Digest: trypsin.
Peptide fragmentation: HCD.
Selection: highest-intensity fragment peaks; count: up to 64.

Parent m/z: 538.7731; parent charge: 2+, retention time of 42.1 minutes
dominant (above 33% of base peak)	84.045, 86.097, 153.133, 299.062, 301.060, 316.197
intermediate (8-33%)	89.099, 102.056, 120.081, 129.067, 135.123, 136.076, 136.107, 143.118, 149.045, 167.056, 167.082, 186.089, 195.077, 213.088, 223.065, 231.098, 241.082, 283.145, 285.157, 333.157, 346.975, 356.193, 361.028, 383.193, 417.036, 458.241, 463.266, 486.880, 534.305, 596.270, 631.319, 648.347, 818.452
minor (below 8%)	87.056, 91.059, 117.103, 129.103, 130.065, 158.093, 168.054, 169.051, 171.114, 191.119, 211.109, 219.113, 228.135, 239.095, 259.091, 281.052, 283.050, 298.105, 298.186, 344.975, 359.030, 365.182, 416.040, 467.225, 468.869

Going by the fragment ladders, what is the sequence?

A precursor at m/z 538.7731 with charge 2+ means a neutral mass of 1075.532 Da.

y ions: C-terminus first, starting mass water plus a proton (19.018):
y1 153.133: +134.115 = K(+6.02)
y2 316.197: +163.064 = Y
y3 463.266: +147.069 = F
y4 534.305: +71.039 = A
y5 648.347: +114.042 = N
y7 818.452: +170.105 = perhaps A + V, or G + L/I (order unknown)
From: last y ion; to: whole peptide (MH+); difference: 258.09 = perhaps E + E

Putting the steps together: {258.09}{170.105}NAFYK(+6.02). This is not a full sequence.

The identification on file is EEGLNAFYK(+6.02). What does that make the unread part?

258.09: EE, 258.085 by calculation
170.105: GL, 170.106 by calculation
The peptide's calculated mass is 1075.528 Da.

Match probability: 99%
What each peak is: 153.13 is y1; 316.20 is y2; 463.27 is y3; 534.31 is y4; 648.35 is y5; 818.45 is y7; 259.09 is b2; 135.12 is y1-H2O; 136.11 is y1-NH3; 298.19 is y2-H2O; 631.32 is y5-NH3; 241.08 is b2-H2O; 298.11 is b3-H2O; 596.27 is b6-H2O; 102.06 is a1; 231.10 is a2; 143.12 is internal GL-CO; 158.09 is internal NA-CO; 171.11 is internal GL; 186.09 is internal NA; 191.12 is internal AF-CO; 219.11 is internal AF; 228.14 is internal LN; 285.16 is internal GLN; 333.16 is internal NAF; 356.19 is internal GLNA; 84.05 is imm. E-H2O; 86.10 is imm. L/I; 87.06 is imm. N; 120.08 is imm. F; 136.08 is imm. Y